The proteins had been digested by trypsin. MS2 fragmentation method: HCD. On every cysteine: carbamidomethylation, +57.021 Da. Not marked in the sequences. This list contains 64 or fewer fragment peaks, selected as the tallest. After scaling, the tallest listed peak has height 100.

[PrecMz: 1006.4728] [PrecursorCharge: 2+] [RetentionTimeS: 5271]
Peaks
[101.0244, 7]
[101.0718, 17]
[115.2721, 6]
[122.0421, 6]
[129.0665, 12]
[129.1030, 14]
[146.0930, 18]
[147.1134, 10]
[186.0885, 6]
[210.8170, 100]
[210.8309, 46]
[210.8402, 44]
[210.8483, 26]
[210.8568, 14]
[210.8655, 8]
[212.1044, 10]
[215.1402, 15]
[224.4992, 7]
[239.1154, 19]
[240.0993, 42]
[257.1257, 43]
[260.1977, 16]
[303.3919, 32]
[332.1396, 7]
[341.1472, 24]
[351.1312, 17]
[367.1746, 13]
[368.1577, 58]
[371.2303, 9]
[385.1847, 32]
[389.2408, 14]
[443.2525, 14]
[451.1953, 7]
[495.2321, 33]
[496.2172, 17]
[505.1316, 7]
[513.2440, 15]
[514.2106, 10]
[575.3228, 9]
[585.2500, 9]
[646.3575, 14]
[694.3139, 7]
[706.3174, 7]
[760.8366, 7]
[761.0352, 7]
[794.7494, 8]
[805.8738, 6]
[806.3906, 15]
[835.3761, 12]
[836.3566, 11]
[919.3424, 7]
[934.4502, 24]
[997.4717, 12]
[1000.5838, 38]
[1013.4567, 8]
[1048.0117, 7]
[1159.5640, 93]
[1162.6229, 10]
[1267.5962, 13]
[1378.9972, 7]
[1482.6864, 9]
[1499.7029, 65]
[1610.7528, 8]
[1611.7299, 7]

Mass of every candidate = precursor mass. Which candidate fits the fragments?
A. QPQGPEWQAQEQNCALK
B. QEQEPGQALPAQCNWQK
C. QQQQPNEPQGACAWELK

(C)
For the b and y ions, the match counts are 2 for A, 1 for B and 12 for C.

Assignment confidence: firm, 99%
What each peak is: 1159.5640: y10; 1499.7029: y13; 368.1577: b3-NH3; 257.1257: b2; 240.0993: b2-NH3; 495.2321: b4-H2O; 385.1847: b3; 341.1472: internal PNE; 934.4502: y8; 239.1154: b2-H2O; 101.0718: a1; 496.2172: b4-NH3; 260.1977: y2; 513.2440: b4; 806.3906: y6; 389.2408: y3; 646.3575: y5; 129.1030: y1-H2O; 367.1746: b3-H2O; 835.3761: b7-H2O; 129.0665: internal GA; 997.4717: parent-H2O++; 836.3566: b7-NH3; 212.1044: internal PN; 514.2106: internal PQGAC; 147.1134: y1; 575.3228: y4; 371.2303: y3-H2O; 585.2500: internal PQGACA; 1482.6864: y13-NH3; 186.0885: internal QG; 805.8738: y14-NH3++